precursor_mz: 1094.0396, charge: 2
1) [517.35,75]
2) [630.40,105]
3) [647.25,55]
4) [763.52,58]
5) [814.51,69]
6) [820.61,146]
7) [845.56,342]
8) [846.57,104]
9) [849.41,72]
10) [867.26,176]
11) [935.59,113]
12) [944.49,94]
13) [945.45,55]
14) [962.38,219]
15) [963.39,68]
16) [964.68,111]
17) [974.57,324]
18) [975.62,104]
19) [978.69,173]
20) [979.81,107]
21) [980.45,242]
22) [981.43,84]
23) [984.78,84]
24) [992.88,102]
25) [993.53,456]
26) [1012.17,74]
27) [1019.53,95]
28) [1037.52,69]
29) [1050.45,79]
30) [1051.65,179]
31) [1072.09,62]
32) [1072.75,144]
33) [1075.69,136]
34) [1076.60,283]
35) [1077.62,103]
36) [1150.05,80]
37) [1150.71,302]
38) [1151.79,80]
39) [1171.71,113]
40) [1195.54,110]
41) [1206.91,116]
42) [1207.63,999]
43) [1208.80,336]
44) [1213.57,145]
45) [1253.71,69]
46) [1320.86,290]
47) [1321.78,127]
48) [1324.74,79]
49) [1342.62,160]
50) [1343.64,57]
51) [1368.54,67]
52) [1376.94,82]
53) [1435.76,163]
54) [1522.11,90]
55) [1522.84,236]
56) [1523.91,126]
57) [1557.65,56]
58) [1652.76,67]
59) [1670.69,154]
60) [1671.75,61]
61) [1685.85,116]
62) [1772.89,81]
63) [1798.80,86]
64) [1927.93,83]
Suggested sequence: SPTESYSDIGGLESQIQEIK(+6.02)
Conf.: probable
Monoisotopic mass: 2186.0686 Da | Precursor mass error: -1.8 ppm | Share of listed intensity explained: 47% | Taxon: Saccharomyces cerevisiae | Precursor neutral mass: 2186.065 Da | Stretches of unproven order: P2-E4, G11-K20
Fragment assignments:
1) [517.35,75] (n/a)
2) [630.40,105] (n/a)
3) [647.25,55] (b6-H2O)
4) [763.52,58] (n/a)
5) [814.51,69] (n/a)
6) [820.61,146] (n/a)
7) [845.56,342] (n/a)
8) [846.57,104] (n/a)
9) [849.41,72] (b8-H2O)
10) [867.26,176] (b8)
11) [935.59,113] (n/a)
12) [944.49,94] (n/a)
13) [945.45,55] (n/a)
14) [962.38,219] (b9-H2O)
15) [963.39,68] (b9-H2O M+1)
16) [964.68,111] (n/a)
17) [974.57,324] (n/a)
18) [975.62,104] (n/a)
19) [978.69,173] (n/a)
20) [979.81,107] (n/a)
21) [980.45,242] (b9 or y8)
22) [981.43,84] (n/a)
23) [984.78,84] (n/a)
24) [992.88,102] (n/a)
25) [993.53,456] (n/a)
26) [1012.17,74] (n/a)
27) [1019.53,95] (b10-H2O)
28) [1037.52,69] (b10)
29) [1050.45,79] (y19(2+))
30) [1051.65,179] (n/a)
31) [1072.09,62] (n/a)
32) [1072.75,144] (n/a)
33) [1075.69,136] (y9-H2O)
34) [1076.60,283] (y9-NH3 or b11-H2O)
35) [1077.62,103] (n/a)
36) [1150.05,80] (n/a)
37) [1150.71,302] (y10)
38) [1151.79,80] (y10 M+1)
39) [1171.71,113] (n/a)
40) [1195.54,110] (n/a)
41) [1206.91,116] (n/a)
42) [1207.63,999] (y11)
43) [1208.80,336] (y11 M+1)
44) [1213.57,145] (n/a)
45) [1253.71,69] (n/a)
46) [1320.86,290] (y12)
47) [1321.78,127] (y12 M+1)
48) [1324.74,79] (n/a)
49) [1342.62,160] (n/a)
50) [1343.64,57] (n/a)
51) [1368.54,67] (n/a)
52) [1376.94,82] (n/a)
53) [1435.76,163] (y13)
54) [1522.11,90] (n/a)
55) [1522.84,236] (y14)
56) [1523.91,126] (y14 M+1)
57) [1557.65,56] (n/a)
58) [1652.76,67] (n/a)
59) [1670.69,154] (n/a)
60) [1671.75,61] (n/a)
61) [1685.85,116] (y15)
62) [1772.89,81] (y16)
63) [1798.80,86] (n/a)
64) [1927.93,83] (n/a)

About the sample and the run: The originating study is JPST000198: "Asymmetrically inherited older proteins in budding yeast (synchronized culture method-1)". The sample was prepared from Saccharomyces cerevisiae. The sample: material: mother cells; treatment: alpha-factor synchronization; time: one cell cycle after G1 release; fraction: fraction 2. Proteins were proteolysed with trypsin. The peptides were measured on LTQ Orbitrap. MS2 resolution: low (0.5 m/z tolerance).